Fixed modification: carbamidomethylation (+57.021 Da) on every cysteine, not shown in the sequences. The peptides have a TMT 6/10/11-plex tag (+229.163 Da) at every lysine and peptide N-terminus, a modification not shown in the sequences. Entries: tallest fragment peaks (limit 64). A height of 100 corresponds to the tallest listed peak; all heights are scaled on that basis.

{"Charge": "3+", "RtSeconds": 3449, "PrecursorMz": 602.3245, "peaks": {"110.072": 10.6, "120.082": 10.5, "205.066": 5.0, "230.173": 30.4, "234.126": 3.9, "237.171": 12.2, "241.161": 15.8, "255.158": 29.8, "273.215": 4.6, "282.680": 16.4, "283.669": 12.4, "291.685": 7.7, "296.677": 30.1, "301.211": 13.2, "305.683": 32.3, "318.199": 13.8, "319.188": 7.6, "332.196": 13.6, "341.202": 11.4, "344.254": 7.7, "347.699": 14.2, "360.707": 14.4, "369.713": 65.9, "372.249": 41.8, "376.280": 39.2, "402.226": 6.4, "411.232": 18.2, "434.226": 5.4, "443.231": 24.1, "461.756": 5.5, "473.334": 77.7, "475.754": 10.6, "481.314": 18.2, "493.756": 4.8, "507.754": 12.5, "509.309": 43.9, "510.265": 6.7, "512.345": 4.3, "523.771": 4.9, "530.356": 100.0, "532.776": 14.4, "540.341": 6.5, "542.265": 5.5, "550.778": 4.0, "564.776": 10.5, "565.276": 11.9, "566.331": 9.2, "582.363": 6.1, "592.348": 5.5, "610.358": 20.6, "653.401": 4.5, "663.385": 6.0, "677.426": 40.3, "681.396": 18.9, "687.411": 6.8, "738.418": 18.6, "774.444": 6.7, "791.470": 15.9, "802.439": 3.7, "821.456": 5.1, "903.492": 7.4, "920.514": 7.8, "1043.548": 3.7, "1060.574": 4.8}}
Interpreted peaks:
imm. H	110.07
imm. F	120.08
internal-GM(ox)	205.07
cleaved tag	230.17
y2++	237.17
b3++	255.16
a1+	273.22
b4-H2O++	296.68
b1+	301.21
b4++	305.68
b5-H2O++	332.20
b5++	341.20
a2+	344.25
b6-H2O++	360.71
b6++	369.71
b2+	372.25
y1+	376.28
b7-H2O++	434.23
b7++	443.23
y2+	473.33
a3+	481.31
b8++	507.75
b3+	509.31
y3-H2O+	512.35
y3+	530.36
b9++	564.78
b9++ M+1	565.28
a4+	582.36
b4-H2O+	592.35
b4+	610.36
a5+	653.40
b5-H2O+	663.39
y4+	677.43
b5+	681.40
b6+	738.42
y5-NH3+	774.44
y5+	791.47
b7-CH4SO+	821.46
y6-NH3+	903.49
y6+	920.51
y8-CH4SO+	1060.57
Leading candidate: AAHTAGM(ox)ENFGPK
Confidence: 99%
Close rivals: none
PTMs: oxidation on M7; Matched intensity: 81%; Backbone bonds with an ion: 12 of 12; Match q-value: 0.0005

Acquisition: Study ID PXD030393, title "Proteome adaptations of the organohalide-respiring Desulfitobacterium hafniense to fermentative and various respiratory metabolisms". The sample analysed here came from Desulfitobacterium hafniense DCB-2. Conditions of this sample: strain: DCB-2; material: cells; extract: OFF-Gel peptide fraction; fraction: 09. The digestion used trypsin. Tandem mass spectra were obtained on Orbitrap Fusion Lumos by means of HCD fragmentation.